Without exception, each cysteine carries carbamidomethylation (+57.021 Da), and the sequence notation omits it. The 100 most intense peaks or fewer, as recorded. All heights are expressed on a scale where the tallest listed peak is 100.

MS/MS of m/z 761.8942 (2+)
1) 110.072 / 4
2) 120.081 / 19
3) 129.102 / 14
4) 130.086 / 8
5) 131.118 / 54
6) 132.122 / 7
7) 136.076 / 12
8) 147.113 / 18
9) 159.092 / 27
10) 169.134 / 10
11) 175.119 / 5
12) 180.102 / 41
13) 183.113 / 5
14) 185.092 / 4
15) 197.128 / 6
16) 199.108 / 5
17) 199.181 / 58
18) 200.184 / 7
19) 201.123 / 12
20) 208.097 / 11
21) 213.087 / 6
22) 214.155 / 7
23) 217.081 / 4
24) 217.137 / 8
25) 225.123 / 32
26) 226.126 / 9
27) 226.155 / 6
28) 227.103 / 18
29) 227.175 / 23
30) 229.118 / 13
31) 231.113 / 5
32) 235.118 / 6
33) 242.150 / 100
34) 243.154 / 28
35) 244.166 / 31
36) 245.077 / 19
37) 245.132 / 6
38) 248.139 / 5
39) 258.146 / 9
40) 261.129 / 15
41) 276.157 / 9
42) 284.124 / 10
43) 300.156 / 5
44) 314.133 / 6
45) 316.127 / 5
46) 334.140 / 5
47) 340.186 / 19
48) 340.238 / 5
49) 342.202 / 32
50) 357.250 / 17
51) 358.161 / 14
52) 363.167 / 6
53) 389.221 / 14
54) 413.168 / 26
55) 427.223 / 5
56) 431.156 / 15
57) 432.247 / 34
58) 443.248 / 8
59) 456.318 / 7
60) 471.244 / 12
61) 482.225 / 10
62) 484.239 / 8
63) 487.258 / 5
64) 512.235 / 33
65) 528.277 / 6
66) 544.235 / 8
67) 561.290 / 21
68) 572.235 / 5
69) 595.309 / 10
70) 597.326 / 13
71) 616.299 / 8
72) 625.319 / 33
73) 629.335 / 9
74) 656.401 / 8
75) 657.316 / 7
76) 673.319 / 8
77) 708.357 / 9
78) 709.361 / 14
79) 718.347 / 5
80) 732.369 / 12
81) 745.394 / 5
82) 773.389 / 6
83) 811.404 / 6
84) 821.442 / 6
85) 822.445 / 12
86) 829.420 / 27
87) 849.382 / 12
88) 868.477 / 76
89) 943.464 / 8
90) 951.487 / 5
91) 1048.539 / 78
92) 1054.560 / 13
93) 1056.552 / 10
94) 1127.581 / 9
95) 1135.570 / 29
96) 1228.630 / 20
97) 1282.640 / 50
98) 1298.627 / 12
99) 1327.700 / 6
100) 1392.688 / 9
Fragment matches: 147.113 y1 | 276.157 y2 | 432.247 y4 | 561.290 y5 | 708.357 y6 | 821.442 y7 | 242.150 b2 | 389.221 b3 | 129.102 y1-H2O | 130.086 y1-NH3 | 258.146 y2-H2O | 1392.688 y12-NH3 | 225.123 b2-NH3 | 214.155 a2 | 120.081 immonium F | 226.126 b2-NH3 iso1 | 243.154 b2 iso1
Peptide call: IQFSPELFEGVEK (high, 99%)
Mods: none | Elemental formula: C71H107N15O22 | Precursor error: +1.5 ppm | Intensity explained: 22% | Cleavages seen: 8 of 12 | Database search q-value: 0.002 | Precursor neutral mass: 1521.774 Da

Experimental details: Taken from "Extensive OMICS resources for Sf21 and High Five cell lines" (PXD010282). The study's record names Spodoptera frugiperda and Trichoplusia ni. Sample details: strain: Sf21; material: cells; extract: tryptic peptides, high pH reversed-phase prefractionated; method: MaxQuant Andromeda peak list, HCD FTMS. Peptides were generated by digestion with trypsin. Fragment peaks have been charge-reduced to 1+ wherever their charge could be determined.